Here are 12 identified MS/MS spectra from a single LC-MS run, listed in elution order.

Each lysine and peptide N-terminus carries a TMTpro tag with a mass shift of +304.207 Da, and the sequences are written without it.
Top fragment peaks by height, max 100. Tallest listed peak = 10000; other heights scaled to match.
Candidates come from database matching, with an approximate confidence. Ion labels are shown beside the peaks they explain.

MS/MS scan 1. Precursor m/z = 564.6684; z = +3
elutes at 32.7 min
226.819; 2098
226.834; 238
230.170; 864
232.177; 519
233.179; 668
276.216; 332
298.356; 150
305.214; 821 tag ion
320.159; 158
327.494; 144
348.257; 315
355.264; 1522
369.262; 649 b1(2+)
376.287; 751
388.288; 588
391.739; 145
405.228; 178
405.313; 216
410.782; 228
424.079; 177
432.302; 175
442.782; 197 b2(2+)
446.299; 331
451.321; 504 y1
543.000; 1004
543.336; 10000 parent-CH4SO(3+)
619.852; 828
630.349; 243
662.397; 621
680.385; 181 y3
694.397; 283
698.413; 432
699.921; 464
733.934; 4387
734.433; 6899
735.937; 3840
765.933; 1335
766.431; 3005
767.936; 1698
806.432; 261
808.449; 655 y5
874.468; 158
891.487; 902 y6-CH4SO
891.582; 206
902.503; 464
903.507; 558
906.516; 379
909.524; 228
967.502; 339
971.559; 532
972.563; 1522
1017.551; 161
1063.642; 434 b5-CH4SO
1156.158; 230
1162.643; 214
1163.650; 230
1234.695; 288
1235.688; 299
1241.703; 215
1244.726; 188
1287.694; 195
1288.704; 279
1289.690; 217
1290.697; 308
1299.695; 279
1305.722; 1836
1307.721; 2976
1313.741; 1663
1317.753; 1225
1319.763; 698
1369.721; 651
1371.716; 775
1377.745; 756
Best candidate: KM(ox)AGDNK
Est. probability: 90%
Chemical formula: C54[13C]21H129N13[15N]6O21S; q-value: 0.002; Protein match: Chaperone protein DnaK (dnaK, Q6MNF8)

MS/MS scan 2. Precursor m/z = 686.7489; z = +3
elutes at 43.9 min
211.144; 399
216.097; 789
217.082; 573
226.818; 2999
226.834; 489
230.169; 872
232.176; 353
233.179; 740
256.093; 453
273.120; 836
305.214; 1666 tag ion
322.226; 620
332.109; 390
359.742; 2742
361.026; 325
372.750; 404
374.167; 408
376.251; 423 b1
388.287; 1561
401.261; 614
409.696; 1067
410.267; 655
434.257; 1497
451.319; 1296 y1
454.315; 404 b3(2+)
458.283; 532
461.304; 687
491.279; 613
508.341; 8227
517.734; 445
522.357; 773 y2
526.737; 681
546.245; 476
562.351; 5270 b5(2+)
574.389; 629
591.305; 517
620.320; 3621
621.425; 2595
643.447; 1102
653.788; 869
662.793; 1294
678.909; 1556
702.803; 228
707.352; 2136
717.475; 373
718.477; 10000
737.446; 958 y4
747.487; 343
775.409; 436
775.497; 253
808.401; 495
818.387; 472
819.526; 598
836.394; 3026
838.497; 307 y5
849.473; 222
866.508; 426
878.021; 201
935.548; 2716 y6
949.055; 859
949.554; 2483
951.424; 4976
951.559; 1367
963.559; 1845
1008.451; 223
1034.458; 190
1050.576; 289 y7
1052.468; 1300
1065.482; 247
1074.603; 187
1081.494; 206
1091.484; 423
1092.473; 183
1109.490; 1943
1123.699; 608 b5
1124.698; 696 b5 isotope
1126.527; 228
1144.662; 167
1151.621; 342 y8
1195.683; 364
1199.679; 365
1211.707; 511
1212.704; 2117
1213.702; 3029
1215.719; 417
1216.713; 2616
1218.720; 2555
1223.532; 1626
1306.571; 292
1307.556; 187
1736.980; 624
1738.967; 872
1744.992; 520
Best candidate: AKVTDPTTNAK
Est. probability: 90%
Chemical formula: C72[13C]21H159N17[15N]6O27; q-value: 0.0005; Protein match: Outer membrane lipoprotein Blc (blc, Q6MH35)

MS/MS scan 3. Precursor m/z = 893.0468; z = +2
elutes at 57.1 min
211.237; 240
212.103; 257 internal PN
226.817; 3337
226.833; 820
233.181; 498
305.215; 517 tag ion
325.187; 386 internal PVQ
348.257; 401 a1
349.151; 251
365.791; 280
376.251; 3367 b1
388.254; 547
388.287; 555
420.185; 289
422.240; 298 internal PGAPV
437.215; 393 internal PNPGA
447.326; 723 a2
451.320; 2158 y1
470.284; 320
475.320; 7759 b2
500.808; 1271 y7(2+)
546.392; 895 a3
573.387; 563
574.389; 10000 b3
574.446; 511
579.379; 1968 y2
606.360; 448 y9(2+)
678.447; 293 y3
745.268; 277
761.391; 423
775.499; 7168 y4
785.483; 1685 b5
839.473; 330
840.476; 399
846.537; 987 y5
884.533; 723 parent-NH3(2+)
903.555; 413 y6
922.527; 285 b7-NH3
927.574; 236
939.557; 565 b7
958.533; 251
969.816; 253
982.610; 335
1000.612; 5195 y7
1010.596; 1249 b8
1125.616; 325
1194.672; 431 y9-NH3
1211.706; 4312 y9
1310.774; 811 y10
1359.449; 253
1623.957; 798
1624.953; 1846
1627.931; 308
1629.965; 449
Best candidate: AVVPNPGAPVQK
Est. probability: 99%
Chemical formula: C69[13C]14H139N17[15N]4O21; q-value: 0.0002; Protein match: Protein-glutamate methylesterase/protein-glutamine glutaminase (cheB, P62635)

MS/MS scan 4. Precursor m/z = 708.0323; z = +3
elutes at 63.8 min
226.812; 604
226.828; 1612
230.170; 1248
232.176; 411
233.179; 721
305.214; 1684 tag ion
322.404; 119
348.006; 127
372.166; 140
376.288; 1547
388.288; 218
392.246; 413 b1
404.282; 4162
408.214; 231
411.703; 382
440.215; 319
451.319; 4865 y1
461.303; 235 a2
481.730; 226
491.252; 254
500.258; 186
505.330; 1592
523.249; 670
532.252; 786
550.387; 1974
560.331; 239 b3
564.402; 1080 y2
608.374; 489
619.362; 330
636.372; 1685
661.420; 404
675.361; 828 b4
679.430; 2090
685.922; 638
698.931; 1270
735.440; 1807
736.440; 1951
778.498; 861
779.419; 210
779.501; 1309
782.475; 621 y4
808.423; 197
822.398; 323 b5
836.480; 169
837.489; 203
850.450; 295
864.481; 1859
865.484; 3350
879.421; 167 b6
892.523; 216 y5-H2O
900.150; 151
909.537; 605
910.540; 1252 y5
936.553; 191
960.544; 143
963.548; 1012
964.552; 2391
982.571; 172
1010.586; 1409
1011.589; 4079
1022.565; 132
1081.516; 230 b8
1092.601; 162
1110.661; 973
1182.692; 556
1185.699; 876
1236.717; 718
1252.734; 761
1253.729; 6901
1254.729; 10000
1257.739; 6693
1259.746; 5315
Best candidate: SPADM(ox)GTTMQSMLK
Est. probability: 90%
Chemical formula: C76[13C]14H154N18[15N]4O29S3; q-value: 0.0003; Protein match: Succinate--CoA ligase [ADP-forming] subunit alpha (sucD, Q6MGW0)
Looks chimeric with: VTMVEVK/2 at m/z 707.43, with 505.330 is b2; 550.387 is y2; 636.372 is b3; 679.430 is y3; 735.440 is b4; 778.498 is y4; 864.481 is b5; 909.537 is y5; 963.548 is b6; 1010.586 is y6

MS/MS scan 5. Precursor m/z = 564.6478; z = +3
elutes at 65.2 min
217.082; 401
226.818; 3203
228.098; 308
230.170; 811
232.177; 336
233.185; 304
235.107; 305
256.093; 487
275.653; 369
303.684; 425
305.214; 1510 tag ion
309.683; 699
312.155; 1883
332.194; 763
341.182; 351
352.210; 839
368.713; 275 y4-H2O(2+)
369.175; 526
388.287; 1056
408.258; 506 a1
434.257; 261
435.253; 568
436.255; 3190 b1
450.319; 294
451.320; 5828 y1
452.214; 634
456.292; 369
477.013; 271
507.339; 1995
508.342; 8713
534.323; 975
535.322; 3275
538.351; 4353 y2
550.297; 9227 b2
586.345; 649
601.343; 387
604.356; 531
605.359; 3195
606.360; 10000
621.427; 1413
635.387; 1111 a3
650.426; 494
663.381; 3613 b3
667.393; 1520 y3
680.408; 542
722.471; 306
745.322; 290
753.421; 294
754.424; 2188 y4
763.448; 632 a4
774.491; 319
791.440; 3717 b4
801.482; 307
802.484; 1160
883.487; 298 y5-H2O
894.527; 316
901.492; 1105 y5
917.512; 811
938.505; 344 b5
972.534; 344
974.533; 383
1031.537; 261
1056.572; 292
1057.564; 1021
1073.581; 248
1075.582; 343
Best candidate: MNLQFSESK
Est. probability: 99%
Chemical formula: C62[13C]14H124N14[15N]4O22S; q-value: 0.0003; Protein match: Cation transport ATPase, E1-E2 family (Bd2609, Q6MK07)

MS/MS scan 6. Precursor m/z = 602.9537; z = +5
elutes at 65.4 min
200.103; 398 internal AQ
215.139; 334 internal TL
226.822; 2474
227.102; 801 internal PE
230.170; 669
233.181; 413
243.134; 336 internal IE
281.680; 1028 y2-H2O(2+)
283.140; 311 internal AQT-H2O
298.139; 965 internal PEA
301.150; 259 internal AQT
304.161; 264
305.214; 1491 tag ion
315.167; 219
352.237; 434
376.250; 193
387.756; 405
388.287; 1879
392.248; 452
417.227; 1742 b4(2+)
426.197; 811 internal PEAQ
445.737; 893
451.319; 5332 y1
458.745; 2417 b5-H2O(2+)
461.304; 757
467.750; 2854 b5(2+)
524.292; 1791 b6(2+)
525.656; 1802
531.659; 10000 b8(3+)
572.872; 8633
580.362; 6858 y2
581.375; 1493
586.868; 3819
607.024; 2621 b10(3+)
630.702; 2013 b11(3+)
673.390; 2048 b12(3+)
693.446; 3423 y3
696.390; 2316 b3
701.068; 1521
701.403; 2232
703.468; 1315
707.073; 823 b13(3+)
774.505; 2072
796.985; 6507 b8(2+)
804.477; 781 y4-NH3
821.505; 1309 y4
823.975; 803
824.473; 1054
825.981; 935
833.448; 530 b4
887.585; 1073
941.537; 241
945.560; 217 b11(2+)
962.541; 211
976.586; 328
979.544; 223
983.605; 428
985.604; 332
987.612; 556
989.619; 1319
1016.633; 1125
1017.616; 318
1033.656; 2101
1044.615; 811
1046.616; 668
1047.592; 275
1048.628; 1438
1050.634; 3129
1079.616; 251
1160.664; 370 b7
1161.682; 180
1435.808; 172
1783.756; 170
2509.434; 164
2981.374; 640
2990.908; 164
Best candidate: YIDHTLLKPEAQTAQIEK
Est. probability: 99%
Chemical formula: C118[13C]21H227N27[15N]6O39; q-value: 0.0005; Protein match: Deoxyribose-phosphate aldolase (deoC, Q6MGR8)

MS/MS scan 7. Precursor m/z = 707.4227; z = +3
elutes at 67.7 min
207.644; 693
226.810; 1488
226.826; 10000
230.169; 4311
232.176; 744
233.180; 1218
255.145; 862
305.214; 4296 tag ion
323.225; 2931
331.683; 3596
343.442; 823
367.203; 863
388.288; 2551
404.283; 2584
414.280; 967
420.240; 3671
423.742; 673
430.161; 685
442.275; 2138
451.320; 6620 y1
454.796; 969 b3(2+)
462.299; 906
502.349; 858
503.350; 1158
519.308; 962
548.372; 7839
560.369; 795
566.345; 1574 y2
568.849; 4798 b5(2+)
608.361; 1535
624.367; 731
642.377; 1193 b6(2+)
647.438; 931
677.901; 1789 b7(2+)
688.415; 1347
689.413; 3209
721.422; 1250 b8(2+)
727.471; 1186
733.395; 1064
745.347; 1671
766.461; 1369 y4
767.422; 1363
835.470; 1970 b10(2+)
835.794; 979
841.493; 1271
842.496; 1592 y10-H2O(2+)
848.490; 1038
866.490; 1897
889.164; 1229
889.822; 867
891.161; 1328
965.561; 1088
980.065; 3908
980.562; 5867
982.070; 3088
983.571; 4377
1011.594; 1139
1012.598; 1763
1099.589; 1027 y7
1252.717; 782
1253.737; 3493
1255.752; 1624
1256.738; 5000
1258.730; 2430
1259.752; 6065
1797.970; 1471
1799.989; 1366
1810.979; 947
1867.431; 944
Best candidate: NGKIDFASLDK
Est. probability: 99%
Chemical formula: C77[13C]21H161N17[15N]6O27; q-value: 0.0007; Protein match: 4-hydroxy-tetrahydrodipicolinate synthase (dapA, Q6MRM9)

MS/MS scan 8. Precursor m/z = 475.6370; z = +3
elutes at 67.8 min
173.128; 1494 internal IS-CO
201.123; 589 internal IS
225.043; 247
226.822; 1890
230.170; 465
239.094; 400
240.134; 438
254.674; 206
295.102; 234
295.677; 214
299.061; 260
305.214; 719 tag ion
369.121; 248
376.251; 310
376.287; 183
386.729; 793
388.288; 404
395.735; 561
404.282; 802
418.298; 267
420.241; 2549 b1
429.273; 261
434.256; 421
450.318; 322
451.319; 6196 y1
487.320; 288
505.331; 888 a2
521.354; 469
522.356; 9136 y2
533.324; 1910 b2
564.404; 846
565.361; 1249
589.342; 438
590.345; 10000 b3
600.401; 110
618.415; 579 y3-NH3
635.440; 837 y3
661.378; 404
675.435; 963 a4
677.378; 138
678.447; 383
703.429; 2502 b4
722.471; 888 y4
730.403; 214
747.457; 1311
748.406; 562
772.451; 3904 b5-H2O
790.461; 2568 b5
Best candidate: DIGISIAK
Est. probability: 95%
Chemical formula: C52[13C]14H115N11[15N]4O18; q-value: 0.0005; Protein match: Glutathione hydrolase proenzyme (ggt, Q6MHR2)

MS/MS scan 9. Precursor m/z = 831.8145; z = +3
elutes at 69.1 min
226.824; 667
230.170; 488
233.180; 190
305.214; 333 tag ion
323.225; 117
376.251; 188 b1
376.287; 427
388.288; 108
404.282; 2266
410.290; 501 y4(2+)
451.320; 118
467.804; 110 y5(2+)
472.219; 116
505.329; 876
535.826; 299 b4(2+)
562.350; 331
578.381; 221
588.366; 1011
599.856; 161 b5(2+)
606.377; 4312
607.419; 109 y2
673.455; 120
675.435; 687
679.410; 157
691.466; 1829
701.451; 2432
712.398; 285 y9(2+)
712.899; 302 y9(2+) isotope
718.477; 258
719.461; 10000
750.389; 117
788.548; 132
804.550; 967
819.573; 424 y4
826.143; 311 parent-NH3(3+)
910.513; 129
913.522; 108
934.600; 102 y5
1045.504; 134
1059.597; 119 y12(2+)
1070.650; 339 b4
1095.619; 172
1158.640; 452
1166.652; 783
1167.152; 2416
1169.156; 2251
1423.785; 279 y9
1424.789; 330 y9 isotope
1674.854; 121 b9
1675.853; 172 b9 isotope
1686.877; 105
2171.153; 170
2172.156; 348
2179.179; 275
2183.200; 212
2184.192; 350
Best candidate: AKFDQMTEDLVKR
Est. probability: 90%
Chemical formula: C92[13C]21H188N22[15N]6O31S; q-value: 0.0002; Protein match: Chaperone protein DnaK (dnaK, Q6MNF8)

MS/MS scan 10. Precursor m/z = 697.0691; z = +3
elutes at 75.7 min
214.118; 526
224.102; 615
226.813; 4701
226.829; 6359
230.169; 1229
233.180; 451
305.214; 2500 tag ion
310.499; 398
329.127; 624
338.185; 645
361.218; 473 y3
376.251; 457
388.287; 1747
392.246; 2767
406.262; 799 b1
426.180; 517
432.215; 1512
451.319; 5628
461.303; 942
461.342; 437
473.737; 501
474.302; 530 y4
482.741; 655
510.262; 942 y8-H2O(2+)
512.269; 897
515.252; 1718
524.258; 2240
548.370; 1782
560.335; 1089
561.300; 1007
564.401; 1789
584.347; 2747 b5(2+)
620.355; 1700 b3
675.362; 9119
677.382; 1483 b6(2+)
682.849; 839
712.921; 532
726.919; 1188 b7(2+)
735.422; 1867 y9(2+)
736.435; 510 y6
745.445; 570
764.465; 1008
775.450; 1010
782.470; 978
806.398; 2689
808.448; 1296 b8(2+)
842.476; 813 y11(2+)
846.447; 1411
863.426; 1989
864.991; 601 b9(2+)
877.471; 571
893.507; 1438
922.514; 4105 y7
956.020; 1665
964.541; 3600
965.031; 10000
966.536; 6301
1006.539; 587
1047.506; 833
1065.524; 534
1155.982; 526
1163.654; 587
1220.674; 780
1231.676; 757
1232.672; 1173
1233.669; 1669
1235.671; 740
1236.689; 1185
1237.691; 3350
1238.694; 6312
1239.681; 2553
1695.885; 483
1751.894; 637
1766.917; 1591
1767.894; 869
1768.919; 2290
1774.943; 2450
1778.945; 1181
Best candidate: TVDKDWVYIVSR
Est. probability: 90%
Chemical formula: C84[13C]14H155N19[15N]4O26; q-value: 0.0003; Protein match: Carbamoyl phosphate synthase small chain (carA, Q6MPJ7)

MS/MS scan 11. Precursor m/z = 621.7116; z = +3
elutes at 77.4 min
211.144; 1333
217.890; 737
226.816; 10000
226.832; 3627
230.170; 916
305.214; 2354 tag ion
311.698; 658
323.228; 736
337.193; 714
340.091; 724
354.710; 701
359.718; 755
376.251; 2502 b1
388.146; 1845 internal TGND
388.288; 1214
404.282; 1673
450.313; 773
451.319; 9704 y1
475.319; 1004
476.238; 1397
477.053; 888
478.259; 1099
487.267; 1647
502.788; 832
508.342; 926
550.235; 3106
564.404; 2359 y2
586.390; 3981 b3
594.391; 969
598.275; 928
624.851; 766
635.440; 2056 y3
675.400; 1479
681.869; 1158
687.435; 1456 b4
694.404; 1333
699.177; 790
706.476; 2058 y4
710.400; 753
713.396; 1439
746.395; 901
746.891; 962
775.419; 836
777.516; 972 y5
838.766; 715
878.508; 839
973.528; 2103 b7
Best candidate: APLTGNDLAAALK
Est. probability: 99%
Chemical formula: C71[13C]14H145N17[15N]4O24; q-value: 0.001; Protein match: Phosphoribosylformylglycinamidine synthase subunit PurL (purL, Q6MIZ0)

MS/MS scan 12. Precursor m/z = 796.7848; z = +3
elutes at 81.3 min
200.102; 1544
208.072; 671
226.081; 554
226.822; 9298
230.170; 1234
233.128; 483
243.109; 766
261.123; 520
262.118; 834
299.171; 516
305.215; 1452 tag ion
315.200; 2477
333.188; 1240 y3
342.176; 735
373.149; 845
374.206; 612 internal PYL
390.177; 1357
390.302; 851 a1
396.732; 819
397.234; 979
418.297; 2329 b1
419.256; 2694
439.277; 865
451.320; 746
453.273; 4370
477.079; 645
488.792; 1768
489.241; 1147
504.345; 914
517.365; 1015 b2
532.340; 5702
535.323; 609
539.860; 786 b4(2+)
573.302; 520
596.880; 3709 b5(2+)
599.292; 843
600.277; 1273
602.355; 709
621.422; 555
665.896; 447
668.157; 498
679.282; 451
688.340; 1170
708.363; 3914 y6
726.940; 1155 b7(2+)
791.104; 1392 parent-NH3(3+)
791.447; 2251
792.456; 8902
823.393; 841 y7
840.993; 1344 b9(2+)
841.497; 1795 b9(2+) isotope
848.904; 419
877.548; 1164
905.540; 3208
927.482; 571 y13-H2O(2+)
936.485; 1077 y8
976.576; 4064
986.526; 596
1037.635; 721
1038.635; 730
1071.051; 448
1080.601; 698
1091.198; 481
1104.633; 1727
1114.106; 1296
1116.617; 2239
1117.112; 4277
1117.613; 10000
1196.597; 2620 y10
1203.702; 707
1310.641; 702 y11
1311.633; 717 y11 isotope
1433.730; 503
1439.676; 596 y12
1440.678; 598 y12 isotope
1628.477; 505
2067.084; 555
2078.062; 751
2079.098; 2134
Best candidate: IVKENPYLDFVESAR
Est. probability: 99%
Chemical formula: C97[13C]14H176N22[15N]4O31; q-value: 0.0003; Protein match: Fido domain-containing protein (Bd2033, Q6MLH7)

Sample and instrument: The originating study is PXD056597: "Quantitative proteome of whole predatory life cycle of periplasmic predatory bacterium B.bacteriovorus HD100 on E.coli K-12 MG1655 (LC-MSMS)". organism=Bdellovibrio bacteriovorus HD100. Cleavage enzyme: trypsin. The measurements were made on Orbitrap Fusion Lumos.